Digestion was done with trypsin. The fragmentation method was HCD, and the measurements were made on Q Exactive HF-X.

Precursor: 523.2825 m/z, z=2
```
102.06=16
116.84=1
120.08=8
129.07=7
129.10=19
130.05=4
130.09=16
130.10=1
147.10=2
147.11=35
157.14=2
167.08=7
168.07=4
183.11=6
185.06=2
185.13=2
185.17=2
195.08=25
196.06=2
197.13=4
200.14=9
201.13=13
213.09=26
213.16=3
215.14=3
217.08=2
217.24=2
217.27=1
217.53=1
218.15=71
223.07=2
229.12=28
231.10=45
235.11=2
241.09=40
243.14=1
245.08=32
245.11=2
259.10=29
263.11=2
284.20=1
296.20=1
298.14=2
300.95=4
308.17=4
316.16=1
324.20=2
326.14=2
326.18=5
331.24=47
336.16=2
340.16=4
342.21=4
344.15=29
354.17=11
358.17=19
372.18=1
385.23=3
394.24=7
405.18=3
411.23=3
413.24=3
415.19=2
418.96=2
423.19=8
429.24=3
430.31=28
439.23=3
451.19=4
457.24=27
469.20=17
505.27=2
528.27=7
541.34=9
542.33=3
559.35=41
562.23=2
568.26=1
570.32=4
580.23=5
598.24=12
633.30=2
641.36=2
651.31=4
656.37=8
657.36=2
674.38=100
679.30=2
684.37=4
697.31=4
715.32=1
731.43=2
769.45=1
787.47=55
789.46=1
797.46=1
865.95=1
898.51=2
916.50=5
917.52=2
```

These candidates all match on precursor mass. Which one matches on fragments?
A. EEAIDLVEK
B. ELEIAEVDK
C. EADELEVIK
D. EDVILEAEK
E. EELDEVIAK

It is E, EELDEVIAK. b and y ions matched to peaks: 5 for A, 5 for B, 2 for C, 6 for D and 10 for E.

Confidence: very strong
Fragment ions: a1 102.06; y1-H2O 129.10; y1-NH3 130.09; y1 147.11; int. IA-CO 157.14; int. IA 185.13; int. VI-CO 185.17; y2-H2O 200.14; y2-NH3 201.13; int. VI 213.16; int. EL-CO 215.14; int. DE-CO 217.08; y2 218.15; int. LD 229.12; a2 231.10; b2-H2O 241.09; int. EL 243.14; int. DE 245.08; b2 259.10; int. VIA 284.20; int. EVI-H2O 324.20; int. DEV-H2O 326.14; y3 331.24; int. ELD-H2O 340.16; int. EVI 342.21; int. DEV 344.15; b3-H2O 354.17; int. ELD 358.17; b3 372.18; y7-H2O^2+ 385.23; y7^2+ 394.24; int. EVIA 413.24; y4 430.31; int. LDEV 457.24; b4-H2O 469.20; y5-H2O 541.34; y5 559.35; b5-H2O 598.24; y6-H2O 656.37; y6 674.38; b6-H2O 697.31; y7-H2O 769.45; y7 787.47; y8-H2O 898.51